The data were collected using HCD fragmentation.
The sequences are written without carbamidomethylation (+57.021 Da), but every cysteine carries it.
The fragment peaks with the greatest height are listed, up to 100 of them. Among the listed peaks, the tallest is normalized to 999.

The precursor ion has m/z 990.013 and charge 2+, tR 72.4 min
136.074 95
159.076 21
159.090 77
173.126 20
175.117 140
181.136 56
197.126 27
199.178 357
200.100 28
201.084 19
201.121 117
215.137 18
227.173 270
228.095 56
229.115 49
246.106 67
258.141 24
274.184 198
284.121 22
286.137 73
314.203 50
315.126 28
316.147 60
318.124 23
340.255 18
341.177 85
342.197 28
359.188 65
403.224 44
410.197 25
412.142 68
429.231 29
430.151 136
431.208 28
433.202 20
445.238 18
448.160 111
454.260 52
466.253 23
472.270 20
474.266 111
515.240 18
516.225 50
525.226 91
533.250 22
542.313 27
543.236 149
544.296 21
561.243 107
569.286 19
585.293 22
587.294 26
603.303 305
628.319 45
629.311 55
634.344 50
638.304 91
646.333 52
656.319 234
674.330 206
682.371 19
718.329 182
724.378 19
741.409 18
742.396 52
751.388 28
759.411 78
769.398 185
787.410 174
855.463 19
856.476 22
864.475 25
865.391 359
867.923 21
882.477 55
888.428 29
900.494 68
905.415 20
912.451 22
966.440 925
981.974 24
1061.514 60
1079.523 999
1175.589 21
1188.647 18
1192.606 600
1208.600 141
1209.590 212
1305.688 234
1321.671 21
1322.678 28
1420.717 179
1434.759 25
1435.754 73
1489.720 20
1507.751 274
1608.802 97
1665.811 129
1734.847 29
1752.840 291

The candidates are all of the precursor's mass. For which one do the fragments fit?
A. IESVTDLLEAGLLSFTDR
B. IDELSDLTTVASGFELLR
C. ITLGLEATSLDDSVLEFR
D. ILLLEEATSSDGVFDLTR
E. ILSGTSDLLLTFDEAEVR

Option E: ILSGTSDLLLTFDEAEVR.

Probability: 99%
Ions assigned: 175.117 = y1+ | 274.184 = y2+ | 403.224 = y3+ | 474.266 = y4+ | 603.303 = y5+ | 718.329 = y6+ | 865.391 = y7+ | 966.440 = y8+ | 1079.523 = y9+ | 1192.606 = y10+ | 1305.688 = y11+ | 1420.717 = y12+ | 1507.751 = y13+ | 1608.802 = y14+ | 1665.811 = y15+ | 1752.840 = y16+ | 227.173 = b2+ | 314.203 = b3+ | 472.270 = b5+ | 674.330 = b7+ | 787.410 = b8+ | 900.494 = b9+ | 585.293 = y5-H2O+ | 1061.514 = y9-H2O+ | 1175.589 = y10-NH3+ | 1734.847 = y16-H2O+ | 867.923 = y16-H2O++ | 454.260 = b5-H2O+ | 656.319 = b7-H2O+ | 769.398 = b8-H2O+ | 882.477 = b9-H2O+ | 199.178 = a2+ | 646.333 = a7+ | 759.411 = a8+ | 159.076 = internal-GT | 173.126 = internal-LS-CO | 197.126 = internal-LT-H2O | 201.084 = internal-EA | 201.121 = internal-LS | 215.137 = internal-LT | 228.095 = internal-SGT-H2O | 229.115 = internal-DL | 246.106 = internal-SGT | 258.141 = internal-LSG | 316.147 = internal-SDL | 340.255 = internal-LLL | 342.197 = internal-DLL | 359.188 = internal-LSGT | 429.231 = internal-SDLL